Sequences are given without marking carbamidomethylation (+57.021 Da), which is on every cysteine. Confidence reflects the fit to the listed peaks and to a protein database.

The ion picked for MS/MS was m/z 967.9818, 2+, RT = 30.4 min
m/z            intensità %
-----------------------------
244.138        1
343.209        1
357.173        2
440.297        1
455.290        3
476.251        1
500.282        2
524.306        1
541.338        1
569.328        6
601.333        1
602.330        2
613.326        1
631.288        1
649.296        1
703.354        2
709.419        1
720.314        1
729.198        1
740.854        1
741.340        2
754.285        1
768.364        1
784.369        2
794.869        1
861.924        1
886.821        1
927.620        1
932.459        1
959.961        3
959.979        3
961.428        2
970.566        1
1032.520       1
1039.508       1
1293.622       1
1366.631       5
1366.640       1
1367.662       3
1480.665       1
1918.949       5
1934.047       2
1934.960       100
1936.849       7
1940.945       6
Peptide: VIEINPAGEDLSQQEHR - tentative
Observed mass: 1933.949 Da
Interpreted peaks: 455.29 (b4) | 569.33 (b5) | 740.85 (y13 2+) | 784.37 (y6) | 1366.63 (y12) | 1480.67 (y13) | 1934.96 (precursor)

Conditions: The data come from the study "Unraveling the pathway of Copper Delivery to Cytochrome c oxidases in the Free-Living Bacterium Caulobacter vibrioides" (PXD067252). The analysed material came from Caulobacter vibrioides NA1000. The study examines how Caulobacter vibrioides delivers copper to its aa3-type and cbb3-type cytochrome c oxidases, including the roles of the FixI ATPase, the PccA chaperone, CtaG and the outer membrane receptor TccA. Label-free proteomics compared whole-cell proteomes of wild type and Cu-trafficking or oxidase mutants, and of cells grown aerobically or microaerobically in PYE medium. The sample: strain: NA1000; material: whole cells. Digested with trypsin. Instrument used: timsTOF Pro.